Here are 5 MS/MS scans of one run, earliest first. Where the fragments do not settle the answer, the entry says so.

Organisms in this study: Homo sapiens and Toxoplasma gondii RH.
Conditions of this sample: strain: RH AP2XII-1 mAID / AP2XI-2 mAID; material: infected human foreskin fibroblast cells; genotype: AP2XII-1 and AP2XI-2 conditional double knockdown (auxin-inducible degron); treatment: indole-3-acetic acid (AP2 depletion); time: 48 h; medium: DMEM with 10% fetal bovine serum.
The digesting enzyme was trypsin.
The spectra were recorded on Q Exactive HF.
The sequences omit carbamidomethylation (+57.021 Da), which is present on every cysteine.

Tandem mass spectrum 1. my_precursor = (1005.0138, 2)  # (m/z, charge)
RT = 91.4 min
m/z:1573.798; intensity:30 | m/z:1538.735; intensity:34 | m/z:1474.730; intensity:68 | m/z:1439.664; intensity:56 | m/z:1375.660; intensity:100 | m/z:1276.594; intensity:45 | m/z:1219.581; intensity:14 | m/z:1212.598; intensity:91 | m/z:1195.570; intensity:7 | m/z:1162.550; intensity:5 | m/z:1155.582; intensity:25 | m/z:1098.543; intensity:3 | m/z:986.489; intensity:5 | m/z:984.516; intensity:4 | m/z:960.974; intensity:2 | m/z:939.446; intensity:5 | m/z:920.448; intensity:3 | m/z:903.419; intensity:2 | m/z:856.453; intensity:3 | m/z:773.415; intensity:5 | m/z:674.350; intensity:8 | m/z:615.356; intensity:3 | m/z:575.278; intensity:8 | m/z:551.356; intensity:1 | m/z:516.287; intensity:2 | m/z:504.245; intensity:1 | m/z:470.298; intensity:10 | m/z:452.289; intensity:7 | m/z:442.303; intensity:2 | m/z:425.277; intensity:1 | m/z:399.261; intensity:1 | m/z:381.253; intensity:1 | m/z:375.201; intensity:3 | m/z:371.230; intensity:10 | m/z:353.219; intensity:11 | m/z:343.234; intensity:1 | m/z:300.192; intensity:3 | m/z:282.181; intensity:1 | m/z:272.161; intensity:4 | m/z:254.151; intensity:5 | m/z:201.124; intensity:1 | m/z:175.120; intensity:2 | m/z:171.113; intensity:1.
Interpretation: AVTVVVYGGNQM[Oxidation]VVAEAER at M+1
Confidence in the match: almost certain, 99%
Bonds covered: 15 of 18
Identified fragments:
m/z:1573.798; intensity:30; ion:y_15-CH4SO | m/z:1538.735; intensity:34; ion:y_14 | m/z:1474.730; intensity:68; ion:y_14-CH4SO | m/z:1439.664; intensity:56; ion:y_13 | m/z:1375.660; intensity:100; ion:y_13-CH4SO | m/z:1276.594; intensity:45; ion:y_12 | m/z:1219.581; intensity:14; ion:y_11 | m/z:1212.598; intensity:91; ion:y_12-CH4SO | m/z:1195.570; intensity:7; ion:unknown | m/z:1162.550; intensity:5; ion:y_10 | m/z:1155.582; intensity:25; ion:y_11-CH4SO | m/z:1098.543; intensity:3; ion:unknown | m/z:986.489; intensity:5; ion:unknown | m/z:984.516; intensity:4; ion:y_9-CH4SO | m/z:960.974; intensity:2; ion:unknown | m/z:939.446; intensity:5; ion:unknown | m/z:920.448; intensity:3; ion:y_8 | m/z:903.419; intensity:2; ion:y_8-NH3 | m/z:856.453; intensity:3; ion:y_8-CH4SO | m/z:773.415; intensity:5; ion:y_7 | m/z:674.350; intensity:8; ion:y_6 | m/z:615.356; intensity:3; ion:unknown | m/z:575.278; intensity:8; ion:y_5 | m/z:551.356; intensity:1; ion:b_6-H2O | m/z:516.287; intensity:2; ion:unknown | m/z:504.245; intensity:1; ion:y_4 | m/z:470.298; intensity:10; ion:b_5 | m/z:452.289; intensity:7; ion:b_5-H2O | m/z:442.303; intensity:2; ion:a_5 | m/z:425.277; intensity:1; ion:unknown | m/z:399.261; intensity:1; ion:internal VTVV | m/z:381.253; intensity:1; ion:unknown | m/z:375.201; intensity:3; ion:y_3 | m/z:371.230; intensity:10; ion:b_4 | m/z:353.219; intensity:11; ion:b_4-H2O | m/z:343.234; intensity:1; ion:a_4 | m/z:300.192; intensity:3; ion:internal VTV | m/z:282.181; intensity:1; ion:internal VTV-H2O | m/z:272.161; intensity:4; ion:b_3 | m/z:254.151; intensity:5; ion:b_3-H2O | m/z:201.124; intensity:1; ion:unknown | m/z:175.120; intensity:2; ion:y_1 | m/z:171.113; intensity:1; ion:b_2.

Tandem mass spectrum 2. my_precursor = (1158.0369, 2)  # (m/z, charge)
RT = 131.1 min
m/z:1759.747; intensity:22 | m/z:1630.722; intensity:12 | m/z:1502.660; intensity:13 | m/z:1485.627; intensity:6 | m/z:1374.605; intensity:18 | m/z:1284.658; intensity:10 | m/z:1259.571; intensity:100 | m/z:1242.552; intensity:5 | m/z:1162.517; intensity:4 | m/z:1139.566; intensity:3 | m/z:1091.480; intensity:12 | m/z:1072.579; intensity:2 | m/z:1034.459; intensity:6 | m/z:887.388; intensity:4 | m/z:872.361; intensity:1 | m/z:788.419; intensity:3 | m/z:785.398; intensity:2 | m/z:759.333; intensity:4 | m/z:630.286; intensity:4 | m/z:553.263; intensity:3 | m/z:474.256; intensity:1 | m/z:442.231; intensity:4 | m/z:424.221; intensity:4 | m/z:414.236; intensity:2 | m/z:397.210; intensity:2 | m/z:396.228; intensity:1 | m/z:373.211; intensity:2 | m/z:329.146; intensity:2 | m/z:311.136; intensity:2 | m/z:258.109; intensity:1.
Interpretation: EGAALIEQQDPAGFQEYYER at M+1
Confidence in the match: almost certain, 99%
Bonds covered: 14 of 19
Identified fragments:
m/z:1759.747; intensity:22; ion:y_14 | m/z:1630.722; intensity:12; ion:y_13 | m/z:1502.660; intensity:13; ion:y_12 | m/z:1485.627; intensity:6; ion:y_12-NH3 | m/z:1374.605; intensity:18; ion:y_11 | m/z:1284.658; intensity:10; ion:unknown | m/z:1259.571; intensity:100; ion:y_10 | m/z:1242.552; intensity:5; ion:y_10-NH3 | m/z:1162.517; intensity:4; ion:y_9 | m/z:1139.566; intensity:3; ion:unknown | m/z:1091.480; intensity:12; ion:y_8 | m/z:1072.579; intensity:2; ion:unknown | m/z:1034.459; intensity:6; ion:y_7 | m/z:887.388; intensity:4; ion:y_6 | m/z:872.361; intensity:1; ion:unknown | m/z:788.419; intensity:3; ion:unknown | m/z:785.398; intensity:2; ion:unknown | m/z:759.333; intensity:4; ion:y_5 | m/z:630.286; intensity:4; ion:y_4 | m/z:553.263; intensity:3; ion:unknown | m/z:474.256; intensity:1; ion:unknown | m/z:442.231; intensity:4; ion:b_5 | m/z:424.221; intensity:4; ion:b_5-H2O | m/z:414.236; intensity:2; ion:a_5 | m/z:397.210; intensity:2; ion:unknown | m/z:396.228; intensity:1; ion:unknown | m/z:373.211; intensity:2; ion:unknown | m/z:329.146; intensity:2; ion:b_4 | m/z:311.136; intensity:2; ion:b_4-H2O | m/z:258.109; intensity:1; ion:b_3.

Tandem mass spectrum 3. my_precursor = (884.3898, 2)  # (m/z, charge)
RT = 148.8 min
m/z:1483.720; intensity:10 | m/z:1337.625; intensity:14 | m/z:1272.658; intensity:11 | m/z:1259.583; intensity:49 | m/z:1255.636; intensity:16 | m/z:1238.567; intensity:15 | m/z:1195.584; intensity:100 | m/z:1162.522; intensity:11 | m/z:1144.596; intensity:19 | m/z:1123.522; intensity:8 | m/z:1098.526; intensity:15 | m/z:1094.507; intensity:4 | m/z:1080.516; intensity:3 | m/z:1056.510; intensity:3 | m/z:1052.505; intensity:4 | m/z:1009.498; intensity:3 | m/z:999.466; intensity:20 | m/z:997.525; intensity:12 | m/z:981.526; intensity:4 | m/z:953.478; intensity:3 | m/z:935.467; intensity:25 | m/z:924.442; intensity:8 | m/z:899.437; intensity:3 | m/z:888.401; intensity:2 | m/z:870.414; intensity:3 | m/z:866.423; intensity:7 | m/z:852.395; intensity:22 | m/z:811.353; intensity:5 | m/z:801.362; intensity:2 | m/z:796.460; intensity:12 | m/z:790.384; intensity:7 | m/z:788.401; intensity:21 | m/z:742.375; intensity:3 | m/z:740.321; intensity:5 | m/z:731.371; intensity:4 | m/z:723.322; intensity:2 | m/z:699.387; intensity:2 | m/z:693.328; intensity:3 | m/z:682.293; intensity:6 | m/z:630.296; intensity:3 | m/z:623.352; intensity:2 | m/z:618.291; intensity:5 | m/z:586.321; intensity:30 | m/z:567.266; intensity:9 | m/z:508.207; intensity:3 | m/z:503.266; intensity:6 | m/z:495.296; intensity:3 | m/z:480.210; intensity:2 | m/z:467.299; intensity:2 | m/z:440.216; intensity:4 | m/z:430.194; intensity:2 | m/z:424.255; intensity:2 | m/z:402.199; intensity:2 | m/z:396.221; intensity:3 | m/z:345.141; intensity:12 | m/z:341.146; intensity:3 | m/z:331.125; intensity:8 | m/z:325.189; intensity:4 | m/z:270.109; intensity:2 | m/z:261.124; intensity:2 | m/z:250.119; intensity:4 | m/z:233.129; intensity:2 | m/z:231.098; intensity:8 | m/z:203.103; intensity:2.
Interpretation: TENYPYFGLDCM[Oxidation]LK at M+1
Confidence in the match: almost certain, 99%
Bonds covered: 8 of 13
Identified fragments:
m/z:1483.720; intensity:10; ion:unknown | m/z:1337.625; intensity:14; ion:unknown | m/z:1272.658; intensity:11; ion:unknown | m/z:1259.583; intensity:49; ion:y_10 | m/z:1255.636; intensity:16; ion:unknown | m/z:1238.567; intensity:15; ion:unknown | m/z:1195.584; intensity:100; ion:y_10-CH4SO | m/z:1162.522; intensity:11; ion:y_9 | m/z:1144.596; intensity:19; ion:unknown | m/z:1123.522; intensity:8; ion:unknown | m/z:1098.526; intensity:15; ion:y_9-CH4SO | m/z:1094.507; intensity:4; ion:unknown | m/z:1080.516; intensity:3; ion:unknown | m/z:1056.510; intensity:3; ion:unknown | m/z:1052.505; intensity:4; ion:unknown | m/z:1009.498; intensity:3; ion:unknown | m/z:999.466; intensity:20; ion:y_8 | m/z:997.525; intensity:12; ion:unknown | m/z:981.526; intensity:4; ion:unknown | m/z:953.478; intensity:3; ion:unknown | m/z:935.467; intensity:25; ion:y_8-CH4SO | m/z:924.442; intensity:8; ion:unknown | m/z:899.437; intensity:3; ion:unknown | m/z:888.401; intensity:2; ion:unknown | m/z:870.414; intensity:3; ion:unknown | m/z:866.423; intensity:7; ion:unknown | m/z:852.395; intensity:22; ion:y_7 | m/z:811.353; intensity:5; ion:unknown | m/z:801.362; intensity:2; ion:unknown | m/z:796.460; intensity:12; ion:unknown | m/z:790.384; intensity:7; ion:unknown | m/z:788.401; intensity:21; ion:y_7-CH4SO | m/z:742.375; intensity:3; ion:unknown | m/z:740.321; intensity:5; ion:unknown | m/z:731.371; intensity:4; ion:unknown | m/z:723.322; intensity:2; ion:unknown | m/z:699.387; intensity:2; ion:unknown | m/z:693.328; intensity:3; ion:internal PYFGLD | m/z:682.293; intensity:6; ion:y_5 | m/z:630.296; intensity:3; ion:y_10(2+) | m/z:623.352; intensity:2; ion:unknown | m/z:618.291; intensity:5; ion:y_5-CH4SO | m/z:586.321; intensity:30; ion:unknown | m/z:567.266; intensity:9; ion:y_4 | m/z:508.207; intensity:3; ion:b_4 | m/z:503.266; intensity:6; ion:y_4-CH4SO | m/z:495.296; intensity:3; ion:unknown | m/z:480.210; intensity:2; ion:a_4 | m/z:467.299; intensity:2; ion:unknown | m/z:440.216; intensity:4; ion:unknown | m/z:430.194; intensity:2; ion:unknown | m/z:424.255; intensity:2; ion:unknown | m/z:402.199; intensity:2; ion:unknown | m/z:396.221; intensity:3; ion:unknown | m/z:345.141; intensity:12; ion:b_3 | m/z:341.146; intensity:3; ion:unknown | m/z:331.125; intensity:8; ion:unknown | m/z:325.189; intensity:4; ion:unknown | m/z:270.109; intensity:2; ion:unknown | m/z:261.124; intensity:2; ion:unknown | m/z:250.119; intensity:4; ion:unknown | m/z:233.129; intensity:2; ion:unknown | m/z:231.098; intensity:8; ion:b_2 | m/z:203.103; intensity:2; ion:a_2.

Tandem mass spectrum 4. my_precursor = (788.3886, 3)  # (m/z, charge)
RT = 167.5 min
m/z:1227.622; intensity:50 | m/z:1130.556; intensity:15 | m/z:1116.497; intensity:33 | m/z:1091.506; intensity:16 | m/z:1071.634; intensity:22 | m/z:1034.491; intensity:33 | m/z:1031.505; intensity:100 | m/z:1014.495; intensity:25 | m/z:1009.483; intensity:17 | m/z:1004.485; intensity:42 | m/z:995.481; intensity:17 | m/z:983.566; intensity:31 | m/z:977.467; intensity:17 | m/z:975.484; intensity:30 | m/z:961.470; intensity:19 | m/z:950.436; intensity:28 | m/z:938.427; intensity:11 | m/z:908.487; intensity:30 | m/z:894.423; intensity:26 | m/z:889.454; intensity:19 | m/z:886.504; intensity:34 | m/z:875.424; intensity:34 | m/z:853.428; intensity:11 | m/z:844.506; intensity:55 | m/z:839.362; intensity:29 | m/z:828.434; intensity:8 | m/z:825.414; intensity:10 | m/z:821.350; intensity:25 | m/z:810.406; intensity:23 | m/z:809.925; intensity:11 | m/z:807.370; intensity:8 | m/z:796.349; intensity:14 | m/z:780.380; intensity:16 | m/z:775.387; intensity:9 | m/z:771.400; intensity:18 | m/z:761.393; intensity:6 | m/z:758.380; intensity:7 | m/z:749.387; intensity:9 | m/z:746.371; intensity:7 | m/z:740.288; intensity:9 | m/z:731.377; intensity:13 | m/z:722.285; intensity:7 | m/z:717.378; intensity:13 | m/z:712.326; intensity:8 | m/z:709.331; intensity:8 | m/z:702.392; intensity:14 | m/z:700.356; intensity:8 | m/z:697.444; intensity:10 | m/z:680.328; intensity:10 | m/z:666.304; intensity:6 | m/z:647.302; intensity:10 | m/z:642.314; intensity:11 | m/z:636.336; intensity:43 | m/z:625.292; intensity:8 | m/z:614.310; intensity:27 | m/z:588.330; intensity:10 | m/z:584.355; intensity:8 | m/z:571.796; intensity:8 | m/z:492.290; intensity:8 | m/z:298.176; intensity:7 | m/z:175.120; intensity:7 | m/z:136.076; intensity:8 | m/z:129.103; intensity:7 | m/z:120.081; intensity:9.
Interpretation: FTGW[Dioxidation]TDVPLSPVGEQEAVEAAK
Confidence in the match: less likely, 35%
Other candidates: other (more likely than not, 65%)
Identified fragments:
m/z:1227.622; intensity:50; ion:y_12 | m/z:1130.556; intensity:15; ion:y_11 | m/z:1116.497; intensity:33; ion:unknown | m/z:1091.506; intensity:16; ion:unknown | m/z:1071.634; intensity:22; ion:unknown | m/z:1034.491; intensity:33; ion:unknown | m/z:1031.505; intensity:100; ion:y_10 | m/z:1014.495; intensity:25; ion:unknown | m/z:1009.483; intensity:17; ion:unknown | m/z:1004.485; intensity:42; ion:unknown | m/z:995.481; intensity:17; ion:unknown | m/z:983.566; intensity:31; ion:unknown | m/z:977.467; intensity:17; ion:unknown | m/z:975.484; intensity:30; ion:unknown | m/z:961.470; intensity:19; ion:unknown | m/z:950.436; intensity:28; ion:unknown | m/z:938.427; intensity:11; ion:unknown | m/z:908.487; intensity:30; ion:unknown | m/z:894.423; intensity:26; ion:unknown | m/z:889.454; intensity:19; ion:unknown | m/z:886.504; intensity:34; ion:unknown | m/z:875.424; intensity:34; ion:unknown | m/z:853.428; intensity:11; ion:unknown | m/z:844.506; intensity:55; ion:unknown | m/z:839.362; intensity:29; ion:b_7 | m/z:828.434; intensity:8; ion:unknown | m/z:825.414; intensity:10; ion:unknown | m/z:821.350; intensity:25; ion:b_7-H2O | m/z:810.406; intensity:23; ion:unknown | m/z:809.925; intensity:11; ion:unknown | m/z:807.370; intensity:8; ion:unknown | m/z:796.349; intensity:14; ion:unknown | m/z:780.380; intensity:16; ion:unknown | m/z:775.387; intensity:9; ion:unknown | m/z:771.400; intensity:18; ion:unknown | m/z:761.393; intensity:6; ion:unknown | m/z:758.380; intensity:7; ion:unknown | m/z:749.387; intensity:9; ion:unknown | m/z:746.371; intensity:7; ion:unknown | m/z:740.288; intensity:9; ion:b_6 | m/z:731.377; intensity:13; ion:unknown | m/z:722.285; intensity:7; ion:b_6-H2O | m/z:717.378; intensity:13; ion:y_7 | m/z:712.326; intensity:8; ion:unknown | m/z:709.331; intensity:8; ion:unknown | m/z:702.392; intensity:14; ion:unknown | m/z:700.356; intensity:8; ion:y_7-NH3 | m/z:697.444; intensity:10; ion:unknown | m/z:680.328; intensity:10; ion:unknown | m/z:666.304; intensity:6; ion:unknown | m/z:647.302; intensity:10; ion:unknown | m/z:642.314; intensity:11; ion:unknown | m/z:636.336; intensity:43; ion:unknown | m/z:625.292; intensity:8; ion:unknown | m/z:614.310; intensity:27; ion:y_12(2+) | m/z:588.330; intensity:10; ion:y_6 | m/z:584.355; intensity:8; ion:unknown | m/z:571.796; intensity:8; ion:unknown | m/z:492.290; intensity:8; ion:unknown | m/z:298.176; intensity:7; ion:internal PLS | m/z:175.120; intensity:7; ion:unknown | m/z:136.076; intensity:8; ion:unknown | m/z:129.103; intensity:7; ion:y_1-H2O | m/z:120.081; intensity:9; ion:imm(F).

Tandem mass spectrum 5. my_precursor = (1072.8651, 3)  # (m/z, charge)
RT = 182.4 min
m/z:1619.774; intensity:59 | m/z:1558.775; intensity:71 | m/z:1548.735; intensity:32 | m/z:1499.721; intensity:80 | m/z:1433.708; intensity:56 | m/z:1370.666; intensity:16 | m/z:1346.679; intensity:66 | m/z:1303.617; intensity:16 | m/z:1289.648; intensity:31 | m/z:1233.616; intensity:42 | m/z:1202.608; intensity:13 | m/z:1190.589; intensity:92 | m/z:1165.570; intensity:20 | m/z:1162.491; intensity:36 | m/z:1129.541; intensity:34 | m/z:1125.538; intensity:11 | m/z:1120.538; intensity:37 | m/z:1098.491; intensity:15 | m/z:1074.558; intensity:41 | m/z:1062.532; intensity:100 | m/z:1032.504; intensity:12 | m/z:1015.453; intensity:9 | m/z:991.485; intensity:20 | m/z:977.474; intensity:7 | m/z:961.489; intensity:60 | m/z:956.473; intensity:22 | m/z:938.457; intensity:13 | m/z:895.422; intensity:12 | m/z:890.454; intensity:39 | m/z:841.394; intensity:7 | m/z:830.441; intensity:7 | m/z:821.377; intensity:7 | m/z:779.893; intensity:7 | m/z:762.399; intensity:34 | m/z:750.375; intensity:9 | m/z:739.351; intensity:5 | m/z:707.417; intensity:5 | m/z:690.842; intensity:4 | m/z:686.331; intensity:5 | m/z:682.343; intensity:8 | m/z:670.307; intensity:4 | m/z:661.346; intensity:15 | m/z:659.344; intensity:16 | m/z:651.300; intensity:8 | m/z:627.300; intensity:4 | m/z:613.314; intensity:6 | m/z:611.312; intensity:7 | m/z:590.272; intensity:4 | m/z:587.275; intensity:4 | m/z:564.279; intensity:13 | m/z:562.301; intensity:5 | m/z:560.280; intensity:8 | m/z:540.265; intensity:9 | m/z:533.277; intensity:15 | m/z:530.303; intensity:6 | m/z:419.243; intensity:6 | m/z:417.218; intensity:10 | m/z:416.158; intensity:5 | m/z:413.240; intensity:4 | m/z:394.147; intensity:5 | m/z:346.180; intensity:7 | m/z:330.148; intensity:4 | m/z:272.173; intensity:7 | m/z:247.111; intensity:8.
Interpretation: VM[Oxidation]VALEPEALEAAGAQADSGVQTAQTQNFPR at M+1
Confidence in the match: almost certain, 98%
Bonds covered: 22 of 30
Identified fragments:
m/z:1619.774; intensity:59; ion:y_15 | m/z:1558.775; intensity:71; ion:y_30(2+) | m/z:1548.735; intensity:32; ion:y_14 | m/z:1499.721; intensity:80; ion:unknown | m/z:1433.708; intensity:56; ion:y_13 | m/z:1370.666; intensity:16; ion:unknown | m/z:1346.679; intensity:66; ion:y_12 | m/z:1303.617; intensity:16; ion:unknown | m/z:1289.648; intensity:31; ion:y_11 | m/z:1233.616; intensity:42; ion:unknown | m/z:1202.608; intensity:13; ion:unknown | m/z:1190.589; intensity:92; ion:y_10 | m/z:1165.570; intensity:20; ion:unknown | m/z:1162.491; intensity:36; ion:unknown | m/z:1129.541; intensity:34; ion:unknown | m/z:1125.538; intensity:11; ion:unknown | m/z:1120.538; intensity:37; ion:unknown | m/z:1098.491; intensity:15; ion:unknown | m/z:1074.558; intensity:41; ion:unknown | m/z:1062.532; intensity:100; ion:y_9 | m/z:1032.504; intensity:12; ion:unknown | m/z:1015.453; intensity:9; ion:unknown | m/z:991.485; intensity:20; ion:unknown | m/z:977.474; intensity:7; ion:unknown | m/z:961.489; intensity:60; ion:y_8 | m/z:956.473; intensity:22; ion:b_9 | m/z:938.457; intensity:13; ion:y_18(2+) | m/z:895.422; intensity:12; ion:unknown | m/z:890.454; intensity:39; ion:y_7 | m/z:841.394; intensity:7; ion:unknown | m/z:830.441; intensity:7; ion:unknown | m/z:821.377; intensity:7; ion:unknown | m/z:779.893; intensity:7; ion:unknown | m/z:762.399; intensity:34; ion:y_6 | m/z:750.375; intensity:9; ion:unknown | m/z:739.351; intensity:5; ion:unknown | m/z:707.417; intensity:5; ion:unknown | m/z:690.842; intensity:4; ion:unknown | m/z:686.331; intensity:5; ion:unknown | m/z:682.343; intensity:8; ion:unknown | m/z:670.307; intensity:4; ion:unknown | m/z:661.346; intensity:15; ion:y_5 | m/z:659.344; intensity:16; ion:b_6 | m/z:651.300; intensity:8; ion:unknown | m/z:627.300; intensity:4; ion:unknown | m/z:613.314; intensity:6; ion:unknown | m/z:611.312; intensity:7; ion:unknown | m/z:590.272; intensity:4; ion:unknown | m/z:587.275; intensity:4; ion:y_10-NH3(2+) | m/z:564.279; intensity:13; ion:unknown | m/z:562.301; intensity:5; ion:unknown | m/z:560.280; intensity:8; ion:unknown | m/z:540.265; intensity:9; ion:internal PEALE | m/z:533.277; intensity:15; ion:y_4 | m/z:530.303; intensity:6; ion:b_5 | m/z:419.243; intensity:6; ion:y_3 | m/z:417.218; intensity:10; ion:b_4 | m/z:416.158; intensity:5; ion:unknown | m/z:413.240; intensity:4; ion:internal VALE | m/z:394.147; intensity:5; ion:unknown | m/z:346.180; intensity:7; ion:b_3 | m/z:330.148; intensity:4; ion:unknown | m/z:272.173; intensity:7; ion:y_2 | m/z:247.111; intensity:8; ion:b_2.